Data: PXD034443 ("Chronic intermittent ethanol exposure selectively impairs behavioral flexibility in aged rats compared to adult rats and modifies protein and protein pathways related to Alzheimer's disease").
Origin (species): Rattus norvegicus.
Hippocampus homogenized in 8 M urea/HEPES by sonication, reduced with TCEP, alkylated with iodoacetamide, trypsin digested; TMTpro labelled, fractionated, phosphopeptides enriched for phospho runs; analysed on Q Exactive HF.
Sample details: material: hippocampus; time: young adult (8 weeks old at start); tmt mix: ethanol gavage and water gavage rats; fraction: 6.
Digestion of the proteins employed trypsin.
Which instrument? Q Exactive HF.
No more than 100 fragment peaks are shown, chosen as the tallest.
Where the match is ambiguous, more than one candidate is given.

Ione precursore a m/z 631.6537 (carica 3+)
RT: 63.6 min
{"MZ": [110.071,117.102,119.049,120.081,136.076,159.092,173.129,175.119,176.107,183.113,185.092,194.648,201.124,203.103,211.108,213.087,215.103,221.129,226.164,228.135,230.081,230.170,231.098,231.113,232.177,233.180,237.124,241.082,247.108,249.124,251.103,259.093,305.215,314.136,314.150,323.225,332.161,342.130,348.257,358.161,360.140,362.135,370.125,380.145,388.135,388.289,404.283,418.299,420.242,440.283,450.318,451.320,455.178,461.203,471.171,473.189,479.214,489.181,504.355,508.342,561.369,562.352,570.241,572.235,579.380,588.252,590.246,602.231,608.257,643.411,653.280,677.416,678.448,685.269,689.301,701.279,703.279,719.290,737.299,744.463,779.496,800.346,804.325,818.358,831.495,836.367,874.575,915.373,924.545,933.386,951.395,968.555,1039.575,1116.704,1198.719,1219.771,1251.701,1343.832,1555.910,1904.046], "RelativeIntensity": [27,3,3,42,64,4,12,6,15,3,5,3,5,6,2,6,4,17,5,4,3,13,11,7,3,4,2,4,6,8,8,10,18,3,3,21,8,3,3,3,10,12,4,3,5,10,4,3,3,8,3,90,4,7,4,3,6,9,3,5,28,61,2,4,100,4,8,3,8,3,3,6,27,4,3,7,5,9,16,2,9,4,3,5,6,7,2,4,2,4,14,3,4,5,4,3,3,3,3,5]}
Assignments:
* 451.320 = y1 +K(tmtpro)
* 226.164 = y1++
* 579.380 = y2 +Q
* 678.448 = y3 +V
* 779.496 = y4 +T
* 249.124 = b2 +FT
* 479.214 = b4 +TE
* 608.257 = b5 +E
* 737.299 = b6 +E
* 836.367 = b7 +V
* 951.395 = b8 +D
* 561.369 = y2-H2O
* 562.352 = y2-NH3
* 924.545 = y5-H2O
* 1039.575 = y6-H2O
* 231.113 = b2-H2O
* 332.161 = b3-H2O
* 461.203 = b4-H2O
* 590.246 = b5-H2O
* 719.290 = b6-H2O
* 818.358 = b7-H2O
* 933.386 = b8-H2O
* 221.129 = a2
* 173.129 = internal-TV-CO
* 183.113 = internal-TV-H2O
* 185.092 = internal-TT-H2O
* 201.124 = internal-TV
* 203.103 = internal-TT
* 213.087 = internal-TE-H2O
* 215.103 = internal-VD
* 228.135 = internal-VQ
* 231.098 = internal-TE
* 241.082 = internal-EE-H2O
* 259.093 = internal-EE
* 342.130 = internal-TEE-H2O
* 358.161 = internal-EEV
* 360.140 = internal-TEE
* 362.135 = internal-DYT-H2O
* 370.125 = internal-EEE-H2O
* 380.145 = internal-DYT
* 388.135 = internal-EEE
* 473.189 = internal-EEVD
* 489.181 = internal-TEEE
* 120.081 = imm(F)
* 136.076 = imm(Y)
* 305.215 = whole tag
Sequence: FTTEEEVDYTVQK(tmtpro) (very high, 99%)
Modified residues: a TMTpro tag on K13
Elemental formula: C78[13C]7H130N16[15N]2O30
Theoretical neutral mass: 1891.9376 Da
Precursor mass error: +0.9 ppm
Explained intensity: 72%
Cleavages seen: 10 of 12
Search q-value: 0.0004
Organism: Rattus norvegicus
Neutral mass: 1891.939 Da
Stretches of unproven order: F1-T2, T3-E4